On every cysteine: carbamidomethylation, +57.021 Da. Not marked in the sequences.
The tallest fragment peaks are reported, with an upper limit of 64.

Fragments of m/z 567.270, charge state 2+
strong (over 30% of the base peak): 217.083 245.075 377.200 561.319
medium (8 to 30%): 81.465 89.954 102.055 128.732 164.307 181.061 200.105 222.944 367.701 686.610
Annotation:
mz,ion
217.083,a2
245.075,b2
377.200,y3
561.319,y5
102.055,imm. E
200.105,internal AQ
Sequence: DEEAQALTEK, fairly high
Mods: none
Monoisotopic mass: 1132.5248 Da
Precursor neutral mass: 1132.525 Da
Order not shown by the fragments: D1-E2, E3-Q5, A6-L7, T8-K10

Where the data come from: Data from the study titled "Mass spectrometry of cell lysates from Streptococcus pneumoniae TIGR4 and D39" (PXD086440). Species listed for the study: Streptococcus pneumoniae TIGR4 and Streptococcus pneumoniae D39. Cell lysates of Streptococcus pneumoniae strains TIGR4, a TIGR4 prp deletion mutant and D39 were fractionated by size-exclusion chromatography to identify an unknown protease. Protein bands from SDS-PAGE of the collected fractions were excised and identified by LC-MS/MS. Proteins were cut into peptides with trypsin. Instrument of acquisition: Q Exactive HF.